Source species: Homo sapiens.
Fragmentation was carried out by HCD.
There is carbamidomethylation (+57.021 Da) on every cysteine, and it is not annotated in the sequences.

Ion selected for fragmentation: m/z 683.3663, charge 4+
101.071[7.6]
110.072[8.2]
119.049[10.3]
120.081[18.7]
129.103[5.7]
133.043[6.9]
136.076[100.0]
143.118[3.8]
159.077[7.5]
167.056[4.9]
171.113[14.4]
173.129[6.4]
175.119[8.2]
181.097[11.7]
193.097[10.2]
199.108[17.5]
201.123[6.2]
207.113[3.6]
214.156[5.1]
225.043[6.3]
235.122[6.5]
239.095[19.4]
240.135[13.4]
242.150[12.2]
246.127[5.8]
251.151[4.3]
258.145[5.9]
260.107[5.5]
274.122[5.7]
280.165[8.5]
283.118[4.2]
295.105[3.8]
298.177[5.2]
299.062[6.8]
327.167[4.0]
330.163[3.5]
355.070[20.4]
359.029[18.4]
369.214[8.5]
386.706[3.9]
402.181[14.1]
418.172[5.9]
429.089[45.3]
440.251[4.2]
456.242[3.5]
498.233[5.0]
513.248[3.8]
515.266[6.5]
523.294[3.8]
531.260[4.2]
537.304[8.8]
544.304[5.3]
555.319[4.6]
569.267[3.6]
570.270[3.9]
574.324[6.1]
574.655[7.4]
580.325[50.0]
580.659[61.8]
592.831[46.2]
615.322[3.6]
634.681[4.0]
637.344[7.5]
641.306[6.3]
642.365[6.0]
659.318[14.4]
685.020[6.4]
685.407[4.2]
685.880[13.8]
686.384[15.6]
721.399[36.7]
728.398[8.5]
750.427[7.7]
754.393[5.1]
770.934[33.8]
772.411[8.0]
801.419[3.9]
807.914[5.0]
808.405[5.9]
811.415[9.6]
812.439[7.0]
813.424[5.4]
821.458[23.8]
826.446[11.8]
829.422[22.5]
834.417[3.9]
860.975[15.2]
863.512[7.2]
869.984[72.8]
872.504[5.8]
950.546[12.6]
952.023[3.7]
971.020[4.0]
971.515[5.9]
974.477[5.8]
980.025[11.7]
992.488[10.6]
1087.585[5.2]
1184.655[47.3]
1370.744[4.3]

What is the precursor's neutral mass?
2729.436 Da [(m/z − 1.00728) × 4].

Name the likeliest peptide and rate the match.
1. ASVCLQIGYPTVASVPHSIINGYKR [99%]

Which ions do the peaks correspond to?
{"101.071": "imm(Q)", "110.072": "imm(H)", "133.043": "imm(C(cam))", "136.076": "imm(Y)", "143.118": "internal-IG-CO", "159.077": "b2", "171.113": "internal-IG", "173.129": "internal-TV-CO", "175.119": "y1", "181.097": "internal-PT-H2O", "199.108": "internal-PT", "201.123": "internal-TV", "214.156": "internal-LQ-CO", "240.135": "b3-H2O", "242.150": "internal-LQ", "246.127": "internal-CL-CO", "258.145": "b3", "260.107": "internal-VC", "274.122": "internal-CL", "280.165": "internal-PTV-H2O", "298.177": "internal-PTV", "369.214": "internal-PTVA", "402.181": "internal-CLQ", "418.172": "b4", "456.242": "internal-PTVAS", "513.248": "b5-H2O", "515.266": "internal-CLQI", "523.294": "y4", "531.260": "b5", "544.304": "y9++", "580.325": "y16+++", "580.659": "y16+++ isotope", "592.831": "y10++", "634.681": "y17+++", "637.344": "y5", "641.306": "b6-H2O", "642.365": "y11++", "659.318": "b6", "685.880": "y12++", "686.384": "y12++ isotope", "721.399": "y13++", "750.427": "y6", "754.393": "b7-H2O", "770.934": "y14++", "811.415": "b8-H2O", "821.458": "y15++", "829.422": "b8", "860.975": "y16-H2O++", "863.512": "y7", "869.984": "y16++", "950.546": "y8", "971.020": "y18-H2O++", "971.515": "y18-NH3++", "974.477": "b9-H2O", "980.025": "y18++", "992.488": "b9", "1184.655": "y10", "1370.744": "y12"}

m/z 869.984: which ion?
That peak, m/z 869.984, is y16++: the last 16 residues (PTVASVPHSIINGYKR), charge 2+.

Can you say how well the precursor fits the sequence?
Computed m/z 683.3654, giving +1.4 ppm error.

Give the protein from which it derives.
Large ribosomal subunit protein uL10 (RPLP0, P05388), residues 223 to 247.